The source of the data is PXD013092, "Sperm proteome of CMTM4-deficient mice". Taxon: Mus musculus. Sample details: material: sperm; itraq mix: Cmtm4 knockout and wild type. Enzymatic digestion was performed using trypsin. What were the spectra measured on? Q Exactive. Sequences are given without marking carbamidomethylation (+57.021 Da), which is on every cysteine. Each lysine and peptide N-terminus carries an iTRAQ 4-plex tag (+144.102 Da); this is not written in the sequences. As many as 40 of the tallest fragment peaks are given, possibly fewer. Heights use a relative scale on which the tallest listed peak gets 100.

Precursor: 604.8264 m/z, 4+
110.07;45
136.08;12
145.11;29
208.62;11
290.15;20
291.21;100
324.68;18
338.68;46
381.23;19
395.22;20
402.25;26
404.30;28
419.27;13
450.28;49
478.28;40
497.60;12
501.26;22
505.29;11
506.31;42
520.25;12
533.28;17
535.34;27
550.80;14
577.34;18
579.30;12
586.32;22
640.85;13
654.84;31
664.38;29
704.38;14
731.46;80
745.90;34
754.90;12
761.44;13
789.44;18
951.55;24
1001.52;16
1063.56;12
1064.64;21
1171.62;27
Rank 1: RDYPLPDVAHVTMLSASQK
Confidence in the match: 99%
Elemental formula: C101[13C]6H174N28[15N]2O31S
Calculated monoisotopic mass: 2415.2824 Da
Error: -2.4 ppm
Cleavages seen: 15 of 18
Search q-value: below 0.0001
From protein: Cytochrome c oxidase subunit 4 isoform 1, mitochondrial (Cox4i1, P19783)
Taxon: Mus musculus
Order not fixed by the main ion series: R1-D2, P6-D7, M13-L14
Fragment assignments: y1 = 291.21, y2 = 419.27, y3 = 506.31, y4 = 577.34, y5 = 664.38, b2++ = 208.62, b3 = 579.30, b3++ = 290.15, b4++ = 338.68, b5 = 789.44, b5++ = 395.22, b7 = 1001.52, b7++ = 501.26, b8++ = 550.80, b9 = 1171.62, b9++ = 586.32, b10++ = 654.84, b11++ = 704.38, b12++ = 754.90, y2-NH3 = 402.25, b12-H2O++ = 745.90, a5 = 761.44, PDVAH internal = 520.25, imm H = 110.07, imm Y = 136.08, tag ion = 145.11